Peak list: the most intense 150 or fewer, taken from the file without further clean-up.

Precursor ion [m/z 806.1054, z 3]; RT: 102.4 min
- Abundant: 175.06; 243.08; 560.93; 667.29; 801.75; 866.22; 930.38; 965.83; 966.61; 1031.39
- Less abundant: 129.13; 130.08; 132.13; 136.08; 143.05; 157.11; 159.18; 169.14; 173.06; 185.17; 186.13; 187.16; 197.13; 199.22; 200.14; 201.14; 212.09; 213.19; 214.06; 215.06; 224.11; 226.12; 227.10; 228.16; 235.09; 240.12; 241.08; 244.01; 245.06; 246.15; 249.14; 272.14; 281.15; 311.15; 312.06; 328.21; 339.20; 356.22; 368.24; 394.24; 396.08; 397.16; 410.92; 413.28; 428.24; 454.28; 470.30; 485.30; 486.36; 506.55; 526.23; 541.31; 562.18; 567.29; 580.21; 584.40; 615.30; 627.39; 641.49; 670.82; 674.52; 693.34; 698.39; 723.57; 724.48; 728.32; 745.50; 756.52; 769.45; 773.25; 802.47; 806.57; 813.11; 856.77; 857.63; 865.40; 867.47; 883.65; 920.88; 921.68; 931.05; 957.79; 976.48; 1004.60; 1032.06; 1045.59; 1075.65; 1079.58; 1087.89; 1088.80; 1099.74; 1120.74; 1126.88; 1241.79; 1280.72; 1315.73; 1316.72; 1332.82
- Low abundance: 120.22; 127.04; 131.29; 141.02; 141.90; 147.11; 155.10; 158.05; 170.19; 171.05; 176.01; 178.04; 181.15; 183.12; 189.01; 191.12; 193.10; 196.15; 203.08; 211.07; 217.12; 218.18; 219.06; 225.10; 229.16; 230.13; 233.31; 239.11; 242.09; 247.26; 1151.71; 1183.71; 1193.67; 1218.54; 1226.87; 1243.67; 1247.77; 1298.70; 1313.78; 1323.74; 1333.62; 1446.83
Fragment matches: 175.06 -> y(1) +R; 745.50 -> y(6); 1120.74 -> y(9) +VLY; 560.93 -> y(9)(2+); 1332.82 -> y(11) +PD; 667.29 -> y(11)(2+); 723.57 -> y(12)(2+) +L; 773.25 -> y(13)(2+) +V; 801.75 -> y(14)(2+) +G; 865.40 -> y(15)(2+) +Q; 965.83 -> y(17)(2+) +AE; 1031.39 -> y(18)(2+) +M; 1087.89 -> y(19)(2+) +L; 1151.71 -> y(20)(2+) +Q; 243.08 -> b(3) +GGQ; 356.22 -> b(4) +L; 698.39 -> b(14)(2+); 627.39 -> y(5)-17; 1004.60 -> y(8)-17; 339.20 -> b(4)-17; 215.06 -> a(3); 328.21 -> a(4); 930.38 -> b(18)(2+) or y(16)(2+); 136.08 -> immonium Y; 1333.62 -> y(11) isotope
Peptide: GGQLMAEQGVLPDVLYTSLLRR
Chance of being right: 0.99
Formula: C106H178N30O32S | Calculated monoisotopic mass: 2415.2944 Da | Explained intensity: 35% | Source protein: 2,3-bisphosphoglycerate-dependent phosphoglycerate mutase (gpmA, A0QR00) | Organism: Mycolicibacterium smegmatis | Neutral mass: 2415.294 Da | Order not shown by the fragments: A6-E7, P12-D13, L15-Y16, T17-R21

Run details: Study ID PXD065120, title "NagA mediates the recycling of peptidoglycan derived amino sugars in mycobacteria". The sample was taken from Mycolicibacterium smegmatis. Experimental condition: material: whole cells; medium: Middlebrook 7H9; time: mid-exponential phase (OD600 0.8); genotype: nagA deletion mutant. Cleaved with trypsin. For these measurements the instrument was Orbitrap Fusion. Fragment masses are of low resolution, good to about 0.5 m/z.